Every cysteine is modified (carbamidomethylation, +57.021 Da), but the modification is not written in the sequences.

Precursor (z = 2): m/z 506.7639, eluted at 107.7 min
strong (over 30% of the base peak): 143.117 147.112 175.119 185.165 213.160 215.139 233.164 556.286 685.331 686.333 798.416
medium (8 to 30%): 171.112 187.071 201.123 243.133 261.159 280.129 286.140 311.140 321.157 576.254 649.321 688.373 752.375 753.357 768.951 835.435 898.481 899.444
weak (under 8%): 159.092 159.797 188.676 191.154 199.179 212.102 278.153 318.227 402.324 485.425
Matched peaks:
a2 233.164
y1 147.112
y6 752.375
y6-CH4SO 688.373
y7-CH4SO 835.435
b2 261.159
y7 899.444
y5-H2O^2 311.140
y2 278.153
Candidates, best first:
- IFLDM[Oxidation]VMK: strong, 90%
Molecular formula: C46H77N9O12S2
Calculated monoisotopic mass: 1011.5133 Da
Error: -0.1 ppm
Intensity explained: 22%
Bonds covered: 4 of 7
Measured neutral mass: 1011.513 Da

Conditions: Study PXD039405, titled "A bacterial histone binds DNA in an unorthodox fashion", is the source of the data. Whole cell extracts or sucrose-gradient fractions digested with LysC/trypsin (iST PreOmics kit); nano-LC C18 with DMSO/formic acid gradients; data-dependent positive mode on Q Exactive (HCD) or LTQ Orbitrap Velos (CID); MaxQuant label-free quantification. Digested with trypsin. Fragmentation method: HCD.